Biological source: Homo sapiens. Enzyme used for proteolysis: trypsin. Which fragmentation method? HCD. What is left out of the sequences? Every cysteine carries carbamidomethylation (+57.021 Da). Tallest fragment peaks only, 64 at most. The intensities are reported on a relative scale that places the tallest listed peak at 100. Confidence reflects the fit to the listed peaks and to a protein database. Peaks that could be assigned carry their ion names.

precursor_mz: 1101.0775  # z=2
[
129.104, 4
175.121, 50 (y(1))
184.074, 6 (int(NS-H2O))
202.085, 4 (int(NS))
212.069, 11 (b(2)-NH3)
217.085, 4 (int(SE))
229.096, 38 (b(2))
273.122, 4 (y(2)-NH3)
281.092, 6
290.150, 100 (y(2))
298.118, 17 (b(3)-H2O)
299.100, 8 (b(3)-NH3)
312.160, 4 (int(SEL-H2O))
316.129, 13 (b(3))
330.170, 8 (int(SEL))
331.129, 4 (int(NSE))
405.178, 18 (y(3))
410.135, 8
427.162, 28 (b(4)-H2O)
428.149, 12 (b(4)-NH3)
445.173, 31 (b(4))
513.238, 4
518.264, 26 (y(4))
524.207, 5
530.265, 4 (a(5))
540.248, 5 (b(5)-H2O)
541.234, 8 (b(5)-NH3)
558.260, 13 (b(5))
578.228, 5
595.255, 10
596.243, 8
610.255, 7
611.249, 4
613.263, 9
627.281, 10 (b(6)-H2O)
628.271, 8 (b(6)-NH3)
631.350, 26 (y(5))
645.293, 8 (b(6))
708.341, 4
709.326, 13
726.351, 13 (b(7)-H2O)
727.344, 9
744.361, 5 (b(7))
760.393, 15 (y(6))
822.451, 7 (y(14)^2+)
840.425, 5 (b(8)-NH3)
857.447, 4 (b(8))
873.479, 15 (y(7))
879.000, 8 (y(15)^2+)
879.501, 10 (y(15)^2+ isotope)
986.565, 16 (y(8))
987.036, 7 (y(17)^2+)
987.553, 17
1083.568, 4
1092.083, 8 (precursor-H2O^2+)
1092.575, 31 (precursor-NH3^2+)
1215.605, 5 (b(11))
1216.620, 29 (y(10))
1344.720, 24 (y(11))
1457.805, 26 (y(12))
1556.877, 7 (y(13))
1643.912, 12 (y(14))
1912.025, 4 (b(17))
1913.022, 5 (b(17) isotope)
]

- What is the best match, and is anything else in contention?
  {"NNSELSVLKDDILEILDDR": "firm, 99%"}

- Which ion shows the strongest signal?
  What appears at m/z 290.150 is y(2), namely the last 2 residues (DR), charge 1+.

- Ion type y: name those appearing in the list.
  y1, y2, y3, y4, y5, y6, y7, y8, y10, y11, y12, y13, y14, y15 and y17.

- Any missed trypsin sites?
  1: after K9.